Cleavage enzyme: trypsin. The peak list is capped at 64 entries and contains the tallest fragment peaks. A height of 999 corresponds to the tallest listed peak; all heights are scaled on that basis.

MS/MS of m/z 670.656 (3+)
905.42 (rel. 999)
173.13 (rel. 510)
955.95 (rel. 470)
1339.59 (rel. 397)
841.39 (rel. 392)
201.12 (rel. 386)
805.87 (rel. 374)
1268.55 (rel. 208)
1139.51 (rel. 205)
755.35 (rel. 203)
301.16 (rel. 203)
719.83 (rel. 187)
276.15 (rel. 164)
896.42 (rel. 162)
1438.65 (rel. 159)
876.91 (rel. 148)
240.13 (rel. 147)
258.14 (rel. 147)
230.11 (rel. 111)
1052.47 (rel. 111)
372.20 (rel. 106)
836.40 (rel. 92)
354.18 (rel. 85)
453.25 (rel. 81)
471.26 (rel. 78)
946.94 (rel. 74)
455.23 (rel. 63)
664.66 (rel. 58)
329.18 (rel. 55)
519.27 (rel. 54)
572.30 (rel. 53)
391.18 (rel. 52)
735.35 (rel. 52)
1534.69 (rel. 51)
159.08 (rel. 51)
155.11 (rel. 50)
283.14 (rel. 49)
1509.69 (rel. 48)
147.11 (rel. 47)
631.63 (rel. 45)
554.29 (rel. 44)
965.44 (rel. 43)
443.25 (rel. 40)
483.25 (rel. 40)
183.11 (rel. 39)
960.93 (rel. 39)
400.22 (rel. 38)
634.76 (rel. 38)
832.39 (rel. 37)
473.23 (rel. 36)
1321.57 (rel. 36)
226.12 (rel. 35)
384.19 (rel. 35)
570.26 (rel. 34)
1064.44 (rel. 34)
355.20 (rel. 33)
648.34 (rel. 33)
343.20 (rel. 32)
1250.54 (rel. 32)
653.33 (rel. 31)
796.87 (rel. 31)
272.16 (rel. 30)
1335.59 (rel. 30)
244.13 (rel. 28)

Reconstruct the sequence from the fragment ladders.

Converting the precursor at m/z 670.656 (3+) to neutral mass gives 2008.946 Da.

The y-ion series, read from the C-terminus, with a start of 19.018 (water plus a proton):
y1 147.11: +128.09 = K
y2 276.15: +129.04 = E
y3 391.18: +115.03 = D
y? 735.35: +344.17 = residues not identified by this step
y? 836.40: +101.05 = T
y? 965.44: +129.04 = E
y? 1052.47: +87.03 = S
y? 1139.51: +87.04 = S
y? 1268.55: +129.04 = E
y? 1339.59: +71.04 = A
y? 1438.65: +99.06 = V
y? 1509.69: +71.04 = A
Remaining mass between the last y ion and MH+: 500.26 = residues not identified by this step

b ladder, read from the N-terminal end, beginning with a proton (1.007):
b2 201.12: +200.11 = perhaps L/I + S, or T + V (order unknown)
b3 258.14: +57.02 = G
b4 329.18: +71.04 = A
b5 400.22: +71.04 = A
b7 572.30: +172.08 = perhaps A + T (order unknown)

From b 400.22, y 1509.69 and the neutral mass: 101.05 = T

So far the sequence reads [gap 200.11]GAATAVAESSET[gap 344.17]DEK, with masses in place of the unread parts.

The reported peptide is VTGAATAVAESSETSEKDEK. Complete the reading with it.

- VT: calculated 200.116, observed 200.11
- SEK: calculated 344.170, observed 344.17
Total: 2008.944 Da calculated, 2008.946 Da from the precursor.

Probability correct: 0.99
Fragment matches: 147.11 y(1), 159.08 TG internal, 183.11 b(2)-H2O, 201.12 b(2), 230.11 TGA internal, 240.13 b(3)-H2O, 244.13 KD internal, 258.14 b(3), 272.16 TAV internal, 276.15 y(2), 329.18 b(4), 343.20 ATAV internal, 391.18 y(3), 400.22 b(5), 554.29 b(7)-H2O, 570.26 y(10)^2, 572.30 b(7), 719.83 y(13)^2, 735.35 y(6), 755.35 y(14)^2, 796.87 y(15)-H2O^2, 805.87 y(15)^2, 832.39 y(16)-H2O^2, 836.40 y(7), 841.39 y(16)^2, 876.91 y(17)^2, 896.42 y(18)-H2O^2, 905.42 y(18)^2, 946.94 y(19)-H2O^2, 955.95 y(19)^2, 965.44 y(8), 1052.47 y(9), 1139.51 y(10), 1250.54 y(11)-H2O, 1268.55 y(11), 1321.57 y(12)-H2O, 1339.59 y(12), 1438.65 y(13), 1509.69 y(14)